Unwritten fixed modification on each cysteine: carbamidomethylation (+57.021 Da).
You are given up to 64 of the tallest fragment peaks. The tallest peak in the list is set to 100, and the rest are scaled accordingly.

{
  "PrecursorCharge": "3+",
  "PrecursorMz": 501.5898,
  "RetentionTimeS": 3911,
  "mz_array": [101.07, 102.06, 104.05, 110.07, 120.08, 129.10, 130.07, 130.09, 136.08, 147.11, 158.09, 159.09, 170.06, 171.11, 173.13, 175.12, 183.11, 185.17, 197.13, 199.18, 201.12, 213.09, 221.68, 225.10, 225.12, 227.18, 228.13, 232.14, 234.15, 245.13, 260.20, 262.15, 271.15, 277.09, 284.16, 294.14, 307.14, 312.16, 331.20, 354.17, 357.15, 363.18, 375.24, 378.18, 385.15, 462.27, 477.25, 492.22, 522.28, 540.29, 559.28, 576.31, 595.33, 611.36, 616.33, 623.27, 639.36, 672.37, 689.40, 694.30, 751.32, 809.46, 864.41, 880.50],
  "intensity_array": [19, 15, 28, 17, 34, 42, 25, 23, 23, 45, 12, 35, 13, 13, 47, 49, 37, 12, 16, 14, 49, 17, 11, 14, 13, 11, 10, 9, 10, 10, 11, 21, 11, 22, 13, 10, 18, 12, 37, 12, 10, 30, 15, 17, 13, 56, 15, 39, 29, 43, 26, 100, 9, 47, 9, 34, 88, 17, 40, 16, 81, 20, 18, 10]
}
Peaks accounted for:
m/z 175.12: y1 +R
m/z 232.14: y2 +G
m/z 363.18: y3 +M
m/z 492.22: y4 +E
m/z 623.27: y5 +M
m/z 694.30: y6 +A
m/z 751.32: y7 +G
m/z 864.41: y8 +L
m/z 271.15: b2 +(carb)-AR
m/z 540.29: b5 +PAT
m/z 639.36: b6 +V
m/z 809.46: b8 +LG
m/z 880.50: b9 +A
m/z 158.09: y1-NH3
m/z 559.28: y11-H2O++
m/z 522.28: b5-H2O
m/z 611.36: a6
m/z 102.06: Imm-E
m/z 104.05: Imm-M
Ranked matches: {"(carb)-ARPATVLGAMEMGR": "very high, 99%"}
PTMs: carbamylation on the N-terminus
Theoretical neutral mass: 1501.7494 Da
Error: -1.2 ppm
Intensity explained: 37%
Order taken from the database: A1-R2, P3-T5

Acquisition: The sample derives from Homo sapiens. The sample: material: liver tissue; method: LC-MS/MS, Q Exactive HF. Peptides were produced with trypsin as the protease. Ions fragmented via HCD.